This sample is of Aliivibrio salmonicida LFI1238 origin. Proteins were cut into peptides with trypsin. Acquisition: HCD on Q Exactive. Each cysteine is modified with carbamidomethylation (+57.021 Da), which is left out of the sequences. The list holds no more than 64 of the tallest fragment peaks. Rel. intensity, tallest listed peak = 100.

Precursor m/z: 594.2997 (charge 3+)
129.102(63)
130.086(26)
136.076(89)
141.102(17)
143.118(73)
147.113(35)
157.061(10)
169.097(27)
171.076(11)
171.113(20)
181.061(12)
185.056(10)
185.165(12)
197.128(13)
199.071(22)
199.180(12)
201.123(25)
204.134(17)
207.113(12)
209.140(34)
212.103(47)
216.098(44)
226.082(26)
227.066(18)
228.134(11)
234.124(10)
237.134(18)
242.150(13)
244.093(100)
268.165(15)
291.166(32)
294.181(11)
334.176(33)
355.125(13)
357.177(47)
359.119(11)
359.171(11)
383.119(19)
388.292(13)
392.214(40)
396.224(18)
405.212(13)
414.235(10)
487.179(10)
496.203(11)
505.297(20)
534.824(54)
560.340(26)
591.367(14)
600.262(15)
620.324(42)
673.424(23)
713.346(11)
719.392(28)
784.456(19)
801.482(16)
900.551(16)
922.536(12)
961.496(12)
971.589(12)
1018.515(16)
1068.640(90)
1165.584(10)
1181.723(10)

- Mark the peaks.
  147.113 [y1] | 204.134 [y2] | 291.166 [y3] | 392.214 [y4] | 505.297 [y5] | 620.324 [y6] | 719.392 [y7] | 961.496 [y10] | 1018.515 [y11] | 1165.584 [y12] | 171.113 [b2] | 334.176 [b3] | 405.212 [b4] | 129.102 [y1-H2O] | 130.086 [y1-NH3] | 143.118 [a2] | 359.171 [internal-PNF] | 136.076 [imm Y]

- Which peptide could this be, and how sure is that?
  GIYAPNFGGGQVDITSGK
Assignment confidence: 99%
Likely co-fragmented peptide: NEDQLLPAVQLGDKLK (3+, m/z 594.33): 244.093 [b2] | 359.119 [b3] | 388.292 [y3] | 487.179 [b4] | 560.340 [y5] | 600.262 [b5] | 673.424 [y6] | 713.346 [b6] | 801.482 [y7] | 900.551 [y8] | 971.589 [y9] | 1068.640 [y10] | 1181.723 [y11]